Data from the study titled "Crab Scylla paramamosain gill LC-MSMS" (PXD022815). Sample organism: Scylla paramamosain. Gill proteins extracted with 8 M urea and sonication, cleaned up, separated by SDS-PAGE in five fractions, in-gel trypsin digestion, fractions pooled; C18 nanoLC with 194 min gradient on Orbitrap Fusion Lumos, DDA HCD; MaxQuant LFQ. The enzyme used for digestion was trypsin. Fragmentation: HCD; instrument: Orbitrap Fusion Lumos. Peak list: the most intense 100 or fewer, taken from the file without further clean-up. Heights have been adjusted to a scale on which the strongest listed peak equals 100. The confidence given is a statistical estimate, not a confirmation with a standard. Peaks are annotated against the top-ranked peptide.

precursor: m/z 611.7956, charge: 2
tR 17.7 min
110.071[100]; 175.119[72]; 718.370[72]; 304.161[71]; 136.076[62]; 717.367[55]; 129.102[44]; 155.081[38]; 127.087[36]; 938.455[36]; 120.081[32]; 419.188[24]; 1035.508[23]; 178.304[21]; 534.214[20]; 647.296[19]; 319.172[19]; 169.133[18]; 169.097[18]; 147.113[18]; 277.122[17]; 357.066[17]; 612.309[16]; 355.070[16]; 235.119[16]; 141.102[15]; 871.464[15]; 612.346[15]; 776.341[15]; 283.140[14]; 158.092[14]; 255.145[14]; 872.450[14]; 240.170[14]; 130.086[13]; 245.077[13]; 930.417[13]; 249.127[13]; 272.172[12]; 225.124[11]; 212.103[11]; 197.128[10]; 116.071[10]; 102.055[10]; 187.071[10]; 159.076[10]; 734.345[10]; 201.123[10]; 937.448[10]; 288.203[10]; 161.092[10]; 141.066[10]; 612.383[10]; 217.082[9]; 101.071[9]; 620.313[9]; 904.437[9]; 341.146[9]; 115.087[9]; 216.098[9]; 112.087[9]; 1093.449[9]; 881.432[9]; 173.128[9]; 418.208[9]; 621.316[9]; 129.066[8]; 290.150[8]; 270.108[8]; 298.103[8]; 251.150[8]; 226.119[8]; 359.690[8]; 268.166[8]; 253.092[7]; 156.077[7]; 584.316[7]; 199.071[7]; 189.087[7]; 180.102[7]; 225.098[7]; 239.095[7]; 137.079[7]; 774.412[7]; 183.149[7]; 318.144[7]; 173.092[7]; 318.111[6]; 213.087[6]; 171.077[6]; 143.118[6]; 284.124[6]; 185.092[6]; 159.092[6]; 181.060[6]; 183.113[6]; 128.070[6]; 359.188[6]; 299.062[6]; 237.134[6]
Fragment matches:
y1 +R: 175.119
y2 +P: 272.172
y5 +NAY: 620.313
y6 +P: 717.367
y6++: 359.188
y8 +GY: 937.448
b2 +TS: 189.087
y1-NH3: 158.092
y2-NH3: 255.145
y3-NH3: 418.208
b2-H2O: 171.077
a2: 161.092
imm. R-NH3: 112.087
imm. Y: 136.076
imm. Y isotope: 137.079
Assignment: TSPGYPNAYPR
Conf.: 0.99
Elemental formula: C55H79N15O17
Theoretical neutral mass: 1221.5778 Da
Bonds covered: 6 of 10
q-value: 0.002
Protein: Cubilin (O3P69_001286, A0AAW0URK2)
Location: 2181-2191
Taxon: Scylla paramamosain
Precursor neutral mass: 1221.577 Da
Order not fixed by the main ion series: T1-S2, G4-Y5, N7-Y9